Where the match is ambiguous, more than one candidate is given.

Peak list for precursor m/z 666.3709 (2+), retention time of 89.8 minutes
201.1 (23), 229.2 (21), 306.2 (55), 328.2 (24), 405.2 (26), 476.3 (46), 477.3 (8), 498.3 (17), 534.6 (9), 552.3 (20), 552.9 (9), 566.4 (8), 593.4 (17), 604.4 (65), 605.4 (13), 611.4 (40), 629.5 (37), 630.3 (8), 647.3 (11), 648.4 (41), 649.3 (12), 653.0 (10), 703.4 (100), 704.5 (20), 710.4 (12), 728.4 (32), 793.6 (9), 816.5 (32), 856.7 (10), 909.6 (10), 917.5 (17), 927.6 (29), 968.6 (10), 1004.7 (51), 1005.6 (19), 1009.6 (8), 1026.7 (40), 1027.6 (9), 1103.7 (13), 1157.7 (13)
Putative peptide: DIVSTLVQAVMR [99%]
Modifications: none
Chemical formula: C57H102N16O18S
Calculated monoisotopic mass: 1330.7279 Da
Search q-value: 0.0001
Source protein: RNA-editing substrate-binding complex 6 protein domain-containing protein (Tb06.4M18.600, Q584T3)
Residues: 572-583
Taxon: Trypanosoma brucei
Precursor neutral mass: 1330.727 Da
Ions assigned:
y2	306.2
y3	405.2
y4	476.3
y5	604.4
y6	703.4
y7	816.5
y8	917.5
y9	1004.7
y10	1103.7
y10++	552.3
b2	229.2
b3	328.2
b6	629.5
b7	728.4
b8	856.7
b9	927.6
b10	1026.7
b11	1157.7
b5-H2O	498.3
b6-H2O	611.4
b7-H2O	710.4
b9-H2O	909.6
b10-NH3	1009.6
a2	201.1
y4 isotope	477.3
y5 isotope	605.4
b6 isotope	630.3
y6 isotope	704.5
y9 isotope	1005.6
b10 isotope	1027.6

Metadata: Biological source: Trypanosoma brucei brucei TREU927. Sample details: strain: TREU927; material: affinity-purified mitoribosomal small subunit assembly intermediate. The digest was prepared with trypsin. Instrument = LTQ Orbitrap Elite. Fragment m/z values are accurate only to about 0.5.